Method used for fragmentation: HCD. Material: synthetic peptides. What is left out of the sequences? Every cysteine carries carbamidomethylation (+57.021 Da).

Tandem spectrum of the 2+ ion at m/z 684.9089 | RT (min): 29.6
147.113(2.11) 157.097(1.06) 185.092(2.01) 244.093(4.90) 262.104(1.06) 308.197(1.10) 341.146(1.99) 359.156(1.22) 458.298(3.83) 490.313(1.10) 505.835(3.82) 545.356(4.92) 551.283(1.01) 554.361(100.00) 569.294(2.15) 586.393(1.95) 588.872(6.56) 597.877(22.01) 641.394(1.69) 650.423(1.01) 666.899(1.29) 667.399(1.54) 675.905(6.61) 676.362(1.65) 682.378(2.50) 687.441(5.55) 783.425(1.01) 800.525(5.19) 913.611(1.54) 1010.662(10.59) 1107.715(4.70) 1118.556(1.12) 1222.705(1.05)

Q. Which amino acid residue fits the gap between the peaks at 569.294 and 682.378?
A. Gap: 113.084 | Match: leucine or isoleucine (L/I) | Residue mass: 113.084

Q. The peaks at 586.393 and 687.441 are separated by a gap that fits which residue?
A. Observed 101.048, residue mass 101.048, matched to threonine (T).

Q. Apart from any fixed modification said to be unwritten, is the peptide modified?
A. None.

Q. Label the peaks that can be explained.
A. [(554.361, "y10++"), (597.877, "y11++"), (1010.662, "y9"), (675.905, "parent-H2O++"), (588.872, "y11-H2O++"), (687.441, "y6"), (800.525, "y7"), (545.356, "y10-H2O++"), (244.093, "b3-H2O"), (1107.715, "y10"), (458.298, "y4"), (505.835, "y9++"), (682.378, "b7"), (569.294, "b6"), (147.113, "y1"), (185.092, "internal SP"), (341.146, "b4-H2O"), (586.393, "y5"), (641.394, "y12++"), (913.611, "y8"), (359.156, "b4"), (308.197, "internal PPI"), (157.097, "internal SP-CO"), (262.104, "b3"), (1222.705, "b12"), (551.283, "b6-H2O"), (783.425, "b8"), (650.423, "internal PPILTK")]

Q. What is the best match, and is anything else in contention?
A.
1. SSSPPILTKPTLK - high, 99%

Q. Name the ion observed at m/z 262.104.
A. The peak at m/z 262.104 is assigned to b3, which represents the first 3 residues (SSS), charge 1+.

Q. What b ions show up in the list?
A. b3, b4, b6, b7, b8 and b12.

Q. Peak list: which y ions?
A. y1, y4, y5, y6, y7, y8, y9, y10, y11 and y12.